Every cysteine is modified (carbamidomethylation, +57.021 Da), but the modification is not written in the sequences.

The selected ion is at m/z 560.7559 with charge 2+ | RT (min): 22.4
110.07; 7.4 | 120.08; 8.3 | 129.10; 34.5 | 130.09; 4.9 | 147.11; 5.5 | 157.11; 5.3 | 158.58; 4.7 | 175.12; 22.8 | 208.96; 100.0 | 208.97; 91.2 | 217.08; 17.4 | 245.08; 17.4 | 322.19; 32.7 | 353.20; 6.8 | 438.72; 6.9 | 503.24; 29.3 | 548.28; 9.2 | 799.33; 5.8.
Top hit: DEGDRPEFR (confidence 99%)
Modifications: none
Mass error: +2.4 ppm
Matched intensity: 38%
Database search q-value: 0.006
Precursor neutral mass: 1119.497 Da
Residues whose order the peaks leave open: G3-R5, P6-E7
Peak annotations: 120.08 (Imm-F); 157.11 (y(1)-18); 175.12 (y(1)); 217.08 (a(2)); 245.08 (b(2)); 322.19 (y(2)); 438.72 (y(7)(2+)); 503.24 (y(8)(2+)); 548.28 (y(4)); 799.33 (b(7))

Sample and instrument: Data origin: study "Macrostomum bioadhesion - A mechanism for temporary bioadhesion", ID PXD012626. The biological source of the sample is Macrostomum lignano. Conditions of this sample: strain: DV1; material: tail tissue; extract: deglycosylated. The enzyme used for digestion was trypsin. Acquired on Q Exactive with HCD.